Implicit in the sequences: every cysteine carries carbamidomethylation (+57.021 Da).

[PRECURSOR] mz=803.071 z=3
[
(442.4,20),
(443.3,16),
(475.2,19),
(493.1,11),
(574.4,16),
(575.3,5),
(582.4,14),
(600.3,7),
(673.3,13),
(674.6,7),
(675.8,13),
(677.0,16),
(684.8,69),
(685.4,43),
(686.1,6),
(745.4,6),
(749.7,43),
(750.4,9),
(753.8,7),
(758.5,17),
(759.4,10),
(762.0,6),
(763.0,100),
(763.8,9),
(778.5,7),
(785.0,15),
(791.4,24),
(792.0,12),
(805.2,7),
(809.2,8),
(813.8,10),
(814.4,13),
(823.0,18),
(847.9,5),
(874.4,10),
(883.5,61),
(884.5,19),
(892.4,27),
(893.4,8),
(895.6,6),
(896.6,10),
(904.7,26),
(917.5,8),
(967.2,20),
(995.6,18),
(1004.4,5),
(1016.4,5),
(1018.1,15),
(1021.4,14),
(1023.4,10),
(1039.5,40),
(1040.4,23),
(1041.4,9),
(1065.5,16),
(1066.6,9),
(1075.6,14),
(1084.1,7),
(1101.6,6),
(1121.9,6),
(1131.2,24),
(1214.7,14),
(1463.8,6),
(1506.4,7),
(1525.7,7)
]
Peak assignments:
y9^2: 442.4
y5: 475.2
y10^2: 493.1
y6: 574.4
y6 M+1: 575.3
b5: 600.3
y7: 673.3
y14^2: 684.8
b6-H2O: 745.4
y15-H2O^2: 749.7
b13-H2O^2: 753.8
y15^2: 758.5
b13^2: 763.0
y16^2: 823.0
b7-H2O: 874.4
y9: 883.5
y9 M+1: 884.5
b7: 892.4
b7 M+1: 893.4
y17-H2O^2: 895.6
y17^2: 904.7
b16^2: 917.5
b17^2: 967.2
b18^2: 995.6
b8-H2O: 1021.4
b8: 1039.5
b8 M+1: 1040.4
b20-H2O^2: 1065.5
b21-H2O^2: 1121.9
b21^2: 1131.2
y12: 1214.7
Match: ELLDEYEFPGDDTPIVVGSALK
Match probability: 0.90
Other possibilities: none found
Calculated monoisotopic mass: 2406.1842 Da
Bonds covered: 12 of 21
Neutral mass: 2406.191 Da
Order taken from the database: E1-E5, P9-G10, P14-I15, S19-L21

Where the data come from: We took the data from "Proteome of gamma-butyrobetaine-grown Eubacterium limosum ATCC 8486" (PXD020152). Sample from Eubacterium limosum. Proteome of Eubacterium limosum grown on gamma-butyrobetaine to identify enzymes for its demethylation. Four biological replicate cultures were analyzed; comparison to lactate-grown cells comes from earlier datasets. Sample details: strain: ATCC 8486; genome: CP019962.1; material: cells; treatment: gamma-butyrobetaine as growth substrate; dose: 50 mM; medium: defined anaerobic low salt medium. The digestion used trypsin. The data come from Orbitrap Fusion. Expect fragment mass errors of up to 0.5 m/z.